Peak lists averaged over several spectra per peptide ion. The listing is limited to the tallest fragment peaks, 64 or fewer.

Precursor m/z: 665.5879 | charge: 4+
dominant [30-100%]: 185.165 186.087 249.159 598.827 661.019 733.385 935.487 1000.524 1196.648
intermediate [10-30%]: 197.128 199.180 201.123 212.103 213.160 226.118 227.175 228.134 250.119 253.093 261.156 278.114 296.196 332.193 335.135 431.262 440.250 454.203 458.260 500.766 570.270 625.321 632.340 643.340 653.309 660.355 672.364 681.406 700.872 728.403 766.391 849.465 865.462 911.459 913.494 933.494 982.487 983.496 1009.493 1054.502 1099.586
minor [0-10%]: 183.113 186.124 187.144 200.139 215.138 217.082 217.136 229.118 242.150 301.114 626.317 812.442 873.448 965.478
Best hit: NADTKLPNGANYGFPVSTMHIVANK [secure, 99%]
PTMs: none
Elemental formula: C117H183N33O36S
Calculated mass: 2658.3224 Da
Intensity explained: 59%
Backbone bonds with an ion: 16 of 24
From protein: Glycine betaine/proline betaine-binding periplasmic protein (proX, P0AFM2)
Residues whose order the peaks leave open: N1-A2, T4-L6, P7-G9, N11-Y12, H20-I21, N24-K25
Identified fragments:
| m/z | ion |
|---|---|
| 261.156 | y2 |
| 332.193 | y3 |
| 431.262 | y4 |
| 681.406 | y6 |
| 812.442 | y7 |
| 913.494 | y8 |
| 1000.524 | y9 |
| 500.766 | y9²⁺ |
| 1099.586 | y10 |
| 1196.648 | y11 |
| 598.827 | y11²⁺ |
| 672.364 | y12²⁺ |
| 700.872 | y13²⁺ |
| 186.087 | b2 |
| 301.114 | b3 |
| 643.340 | b6 |
| 911.459 | b9 |
| 982.487 | b10 |
| 983.496 | y9-NH3 |
| 626.317 | b6-NH3 |
| 965.478 | b10-NH3 |
| 185.165 | IV-CO internal |
| 197.128 | PV internal |
| 212.103 | PN internal |
| 213.160 | IV internal |
| 217.082 | DT internal |
| 250.119 | NY-CO internal |
| 278.114 | NY internal |
| 335.135 | NYG internal |
| 454.203 | PNGAN internal |
| 458.260 | DTKL internal |
| 653.309 | PVSTMH internal |

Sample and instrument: organism=Escherichia coli. The data were collected using HCD fragmentation.